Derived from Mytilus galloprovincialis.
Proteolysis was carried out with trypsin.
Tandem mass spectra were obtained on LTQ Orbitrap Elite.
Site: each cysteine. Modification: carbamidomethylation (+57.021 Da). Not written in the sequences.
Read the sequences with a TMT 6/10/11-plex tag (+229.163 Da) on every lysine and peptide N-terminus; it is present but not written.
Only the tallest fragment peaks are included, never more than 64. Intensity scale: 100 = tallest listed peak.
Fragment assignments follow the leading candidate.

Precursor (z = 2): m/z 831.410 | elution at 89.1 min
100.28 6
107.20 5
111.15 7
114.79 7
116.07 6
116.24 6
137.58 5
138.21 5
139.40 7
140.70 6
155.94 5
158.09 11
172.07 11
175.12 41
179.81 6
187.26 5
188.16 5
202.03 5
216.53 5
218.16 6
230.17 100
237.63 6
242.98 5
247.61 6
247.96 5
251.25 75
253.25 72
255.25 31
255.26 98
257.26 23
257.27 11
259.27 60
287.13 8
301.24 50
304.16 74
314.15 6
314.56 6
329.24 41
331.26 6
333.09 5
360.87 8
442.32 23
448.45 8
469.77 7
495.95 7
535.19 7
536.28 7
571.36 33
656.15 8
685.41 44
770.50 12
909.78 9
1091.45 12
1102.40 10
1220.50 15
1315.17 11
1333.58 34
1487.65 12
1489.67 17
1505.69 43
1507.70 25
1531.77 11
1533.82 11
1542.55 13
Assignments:
- y1, 175.12
- y2, 304.16
- y9, 1091.45
- y10, 1220.50
- y11, 1333.58
- b1, 329.24
- b2, 442.32
- b3, 571.36
- b4, 685.41
- y1-NH3, 158.09
- y2-NH3, 287.13
- a1, 301.24
- cleaved tag, 230.17
Top candidate: VLENLNCGNDER
Chance of being right: 99%
Modifications: only the fixed ones | Molecular formula: C64[13C]4H113N20[15N]O25S | Calculated mass: 1660.8042 Da | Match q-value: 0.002